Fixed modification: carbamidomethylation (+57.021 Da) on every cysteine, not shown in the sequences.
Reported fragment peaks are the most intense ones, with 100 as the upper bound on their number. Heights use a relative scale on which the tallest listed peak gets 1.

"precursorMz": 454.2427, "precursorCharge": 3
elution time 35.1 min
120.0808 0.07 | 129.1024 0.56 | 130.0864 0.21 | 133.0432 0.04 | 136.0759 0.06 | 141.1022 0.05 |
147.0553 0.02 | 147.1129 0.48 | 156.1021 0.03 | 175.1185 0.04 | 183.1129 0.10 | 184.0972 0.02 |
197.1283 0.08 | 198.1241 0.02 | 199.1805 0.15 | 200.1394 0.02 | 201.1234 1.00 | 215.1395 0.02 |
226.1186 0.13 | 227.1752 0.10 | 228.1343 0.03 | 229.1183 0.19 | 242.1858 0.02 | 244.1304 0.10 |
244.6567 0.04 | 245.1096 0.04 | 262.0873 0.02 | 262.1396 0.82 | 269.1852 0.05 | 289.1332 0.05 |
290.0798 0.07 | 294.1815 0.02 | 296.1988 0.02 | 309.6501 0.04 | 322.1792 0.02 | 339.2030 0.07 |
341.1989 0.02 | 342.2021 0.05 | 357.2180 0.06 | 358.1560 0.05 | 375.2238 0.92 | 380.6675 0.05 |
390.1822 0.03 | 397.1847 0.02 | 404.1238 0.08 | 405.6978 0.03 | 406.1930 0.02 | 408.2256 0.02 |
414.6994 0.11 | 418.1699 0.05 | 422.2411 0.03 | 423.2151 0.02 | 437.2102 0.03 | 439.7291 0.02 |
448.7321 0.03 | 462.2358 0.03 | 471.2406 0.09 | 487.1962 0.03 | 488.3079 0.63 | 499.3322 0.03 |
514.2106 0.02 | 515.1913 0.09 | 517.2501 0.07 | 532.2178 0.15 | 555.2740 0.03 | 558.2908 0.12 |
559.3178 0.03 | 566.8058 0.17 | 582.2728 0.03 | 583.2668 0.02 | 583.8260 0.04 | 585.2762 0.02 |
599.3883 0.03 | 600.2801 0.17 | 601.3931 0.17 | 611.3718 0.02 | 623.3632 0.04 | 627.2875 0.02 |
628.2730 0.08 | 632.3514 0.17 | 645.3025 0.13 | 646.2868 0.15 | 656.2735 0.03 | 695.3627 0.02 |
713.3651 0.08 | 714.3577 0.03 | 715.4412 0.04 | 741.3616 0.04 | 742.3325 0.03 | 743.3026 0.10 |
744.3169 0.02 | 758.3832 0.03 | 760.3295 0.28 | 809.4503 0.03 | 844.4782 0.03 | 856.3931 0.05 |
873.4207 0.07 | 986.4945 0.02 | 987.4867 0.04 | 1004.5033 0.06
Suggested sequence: DLKCENLLLDK (99%)
PTMs: only the fixed ones; Matched intensity: 72%; Bond coverage: 9 of 10; Neutral mass: 1359.706 Da
Peak identities: 201.1234 (a2) | 375.2238 (y3) | 262.1396 (y2) | 488.3079 (y4) | 129.1024 (y1-H2O) | 147.1129 (y1) | 760.3295 (b6) | 130.0864 (y1-NH3) | 229.1183 (b2) | 601.3931 (y5) | 566.8058 (y9 2+) | 199.1805 (internal-LL-CO) | 532.2178 (internal-KCEN) | 646.2868 (b5) | 558.2908 (y9-NH3 2+) | 227.1752 (internal-LL) | 244.1304 (y2-H2O) | 743.3026 (b6-NH3) | 628.2730 (b5-H2O) | 404.1238 (internal-CEN) | 873.4207 (b7) | 339.2030 (b3-H2O) | 290.0798 (internal-CE) | 1004.5033 (y8) | 856.3931 (b7-NH3) | 342.2021 (internal-LLD) | 380.6675 (b6 2+) | 289.1332 (internal-KC) | 715.4412 (y6) | 133.0432 (C(cam) immonium) | 244.6567 (y4 2+) | 987.4867 (y8-NH3) | 228.1343 (internal-NL) | 844.4782 (y7) | 437.2102 (b7 2+) | 986.4945 (b8) | 262.0873 (internal-CE-CO) | 200.1394 (internal-NL-CO) | 242.1858 (internal-LK)

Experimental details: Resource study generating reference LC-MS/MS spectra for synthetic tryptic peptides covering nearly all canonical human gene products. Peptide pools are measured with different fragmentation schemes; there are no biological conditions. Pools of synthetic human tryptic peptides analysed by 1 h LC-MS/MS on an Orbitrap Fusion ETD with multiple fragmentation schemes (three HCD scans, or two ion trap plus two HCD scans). Recorded for this sample: run type: standard. How were the ions fragmented? By HCD. The sample consists of synthetic peptides.